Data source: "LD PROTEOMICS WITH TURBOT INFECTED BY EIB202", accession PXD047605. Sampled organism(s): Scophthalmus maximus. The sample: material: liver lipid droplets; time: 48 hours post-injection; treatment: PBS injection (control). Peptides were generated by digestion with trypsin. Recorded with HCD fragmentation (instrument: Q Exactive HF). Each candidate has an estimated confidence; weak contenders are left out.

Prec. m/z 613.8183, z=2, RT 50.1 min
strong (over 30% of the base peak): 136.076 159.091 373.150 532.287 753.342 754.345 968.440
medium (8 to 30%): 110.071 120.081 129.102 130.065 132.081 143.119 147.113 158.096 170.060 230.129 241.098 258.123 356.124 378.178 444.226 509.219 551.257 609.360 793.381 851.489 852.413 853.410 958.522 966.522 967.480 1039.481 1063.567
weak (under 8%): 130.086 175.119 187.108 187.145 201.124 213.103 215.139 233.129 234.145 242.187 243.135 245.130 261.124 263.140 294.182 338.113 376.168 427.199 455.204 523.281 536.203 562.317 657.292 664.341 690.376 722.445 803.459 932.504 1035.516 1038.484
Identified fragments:
147.113	y1+ +K
294.182	y2+ +F
609.360	y5+ +TLT
722.445	y6+ +L
851.489	y7+ +E
966.522	y8+ +D
1063.567	y9+ +P
532.287	y9++
261.124	b2+ +YP
129.102	y1-H2O+
130.086	y1-NH3+
523.281	y9-H2O++
233.129	a2+
120.081	imm F
136.076	imm Y
Peptide: YPDELTLTFK
P(correct): 0.99
Modifications: none
Chemical formula: C58H87N11O18
Calculated monoisotopic mass: 1225.6231 Da
Mass error: -0.8 ppm
Share of listed intensity explained: 23%
Bond coverage: 7 of 9
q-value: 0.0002
Neutral mass: 1225.622 Da
Probably co-isolated: WADVPFMC[Carbamidomethyl]AK [z=2] - b2+ 258.123, b3+ 373.150, y3+ 378.178, y4+ 509.219, y6+ 753.342, y7+ 852.413